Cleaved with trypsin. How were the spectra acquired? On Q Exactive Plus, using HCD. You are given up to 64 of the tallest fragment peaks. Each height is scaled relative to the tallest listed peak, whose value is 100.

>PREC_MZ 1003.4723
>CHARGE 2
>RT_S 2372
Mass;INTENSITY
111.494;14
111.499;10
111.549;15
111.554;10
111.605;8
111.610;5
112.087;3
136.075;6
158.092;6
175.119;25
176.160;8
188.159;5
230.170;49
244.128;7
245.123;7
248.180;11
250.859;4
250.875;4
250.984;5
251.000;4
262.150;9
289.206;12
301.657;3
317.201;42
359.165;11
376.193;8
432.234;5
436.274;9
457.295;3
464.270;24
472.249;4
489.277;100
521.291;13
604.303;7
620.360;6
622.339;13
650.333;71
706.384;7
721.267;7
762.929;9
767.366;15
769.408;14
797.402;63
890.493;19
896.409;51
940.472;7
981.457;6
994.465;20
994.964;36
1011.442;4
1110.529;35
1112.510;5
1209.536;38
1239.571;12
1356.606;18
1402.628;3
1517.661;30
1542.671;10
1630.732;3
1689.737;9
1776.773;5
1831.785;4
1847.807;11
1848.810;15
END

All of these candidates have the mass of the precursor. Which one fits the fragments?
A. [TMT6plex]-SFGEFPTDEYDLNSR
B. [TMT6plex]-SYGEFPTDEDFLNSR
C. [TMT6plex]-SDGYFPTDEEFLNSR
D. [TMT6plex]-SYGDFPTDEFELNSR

Final answer: A, [TMT6plex]-SFGEFPTDEYDLNSR. b and y ions matched to peaks: 22 for A, 8 for B, 10 for C and 9 for D.

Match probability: 99%
Fragment annotation:
y4+	489.277
b4+	650.333
b5+	797.402
y7+	896.409
intact tag	230.170
b1+	317.201
y10+	1209.536
precursor-NH3++	994.964
b8+	1110.529
b11+	1517.661
y1+	175.119
b2+	464.270
precursor-H2O++	994.465
y11+	1356.606
y6+	767.366
a5+	769.408
b3+	521.291
a4+	622.339
b9+	1239.571
a1+	289.206
y3-NH3+	359.165
y13+	1542.671
y14+	1689.737
a2+	436.274
y2+	262.150
y3+	376.193
y5+	604.303
y2-NH3+	245.123
internal PTDEYD	721.267
imm. Y	136.075
y1-NH3+	158.092
y4-NH3+	472.249
y8+	1011.442
b10+	1402.628
imm. R-NH3	112.087
b12+	1630.732